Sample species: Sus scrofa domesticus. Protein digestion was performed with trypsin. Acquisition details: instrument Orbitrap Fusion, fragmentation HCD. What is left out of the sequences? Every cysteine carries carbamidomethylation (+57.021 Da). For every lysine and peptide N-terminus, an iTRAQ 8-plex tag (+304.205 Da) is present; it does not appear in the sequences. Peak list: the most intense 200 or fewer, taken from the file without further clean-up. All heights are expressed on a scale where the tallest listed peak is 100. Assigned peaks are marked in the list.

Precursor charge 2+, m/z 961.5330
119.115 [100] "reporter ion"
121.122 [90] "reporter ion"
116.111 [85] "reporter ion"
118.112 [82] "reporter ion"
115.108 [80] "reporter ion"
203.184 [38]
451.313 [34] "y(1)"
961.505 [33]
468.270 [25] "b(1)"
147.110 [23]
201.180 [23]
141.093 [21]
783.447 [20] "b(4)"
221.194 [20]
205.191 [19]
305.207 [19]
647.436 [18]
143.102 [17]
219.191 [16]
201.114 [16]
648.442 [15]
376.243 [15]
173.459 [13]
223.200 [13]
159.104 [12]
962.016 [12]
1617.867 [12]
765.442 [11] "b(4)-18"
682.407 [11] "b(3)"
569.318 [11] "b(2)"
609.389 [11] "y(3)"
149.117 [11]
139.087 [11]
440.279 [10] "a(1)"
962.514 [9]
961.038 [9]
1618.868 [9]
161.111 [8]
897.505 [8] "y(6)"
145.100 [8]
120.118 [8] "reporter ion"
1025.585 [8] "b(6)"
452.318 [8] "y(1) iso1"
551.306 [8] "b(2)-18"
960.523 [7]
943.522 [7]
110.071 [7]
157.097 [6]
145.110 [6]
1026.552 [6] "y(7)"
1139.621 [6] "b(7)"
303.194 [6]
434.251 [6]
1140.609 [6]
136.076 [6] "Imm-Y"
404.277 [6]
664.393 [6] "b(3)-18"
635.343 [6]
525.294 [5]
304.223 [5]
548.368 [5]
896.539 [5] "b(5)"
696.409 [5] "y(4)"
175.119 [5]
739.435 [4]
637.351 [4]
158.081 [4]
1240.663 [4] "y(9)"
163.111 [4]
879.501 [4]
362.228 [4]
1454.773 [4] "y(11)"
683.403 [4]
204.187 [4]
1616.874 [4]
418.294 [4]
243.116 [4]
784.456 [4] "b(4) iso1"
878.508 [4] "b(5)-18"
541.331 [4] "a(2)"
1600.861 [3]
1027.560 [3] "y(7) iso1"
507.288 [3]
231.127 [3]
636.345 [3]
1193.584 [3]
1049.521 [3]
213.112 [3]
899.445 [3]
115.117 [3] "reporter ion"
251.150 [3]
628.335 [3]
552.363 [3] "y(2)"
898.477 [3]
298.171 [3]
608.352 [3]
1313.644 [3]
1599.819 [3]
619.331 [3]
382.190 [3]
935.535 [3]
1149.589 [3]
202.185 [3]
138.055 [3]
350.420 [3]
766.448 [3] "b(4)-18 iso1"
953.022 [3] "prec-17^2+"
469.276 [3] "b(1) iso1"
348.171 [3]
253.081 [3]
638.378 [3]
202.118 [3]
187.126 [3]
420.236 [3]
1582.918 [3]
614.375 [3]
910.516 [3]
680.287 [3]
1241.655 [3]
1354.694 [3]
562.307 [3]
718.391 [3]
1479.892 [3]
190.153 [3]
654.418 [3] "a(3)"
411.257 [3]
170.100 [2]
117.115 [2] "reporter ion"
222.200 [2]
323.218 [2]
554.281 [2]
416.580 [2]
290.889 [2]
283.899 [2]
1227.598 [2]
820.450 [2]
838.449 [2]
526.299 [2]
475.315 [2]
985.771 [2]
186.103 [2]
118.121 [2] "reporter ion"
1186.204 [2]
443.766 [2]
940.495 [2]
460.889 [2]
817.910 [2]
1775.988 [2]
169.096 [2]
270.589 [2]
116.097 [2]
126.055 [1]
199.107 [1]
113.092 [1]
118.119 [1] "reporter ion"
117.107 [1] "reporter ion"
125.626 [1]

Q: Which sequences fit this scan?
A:
1. YTLTLENSSGTK [confident]

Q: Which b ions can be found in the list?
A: b1, b2, b3, b4, b5, b6 and b7.

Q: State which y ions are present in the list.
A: y1, y2, y3, y4, y6, y7, y9 and y11.

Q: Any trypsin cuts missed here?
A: The peptide contains none.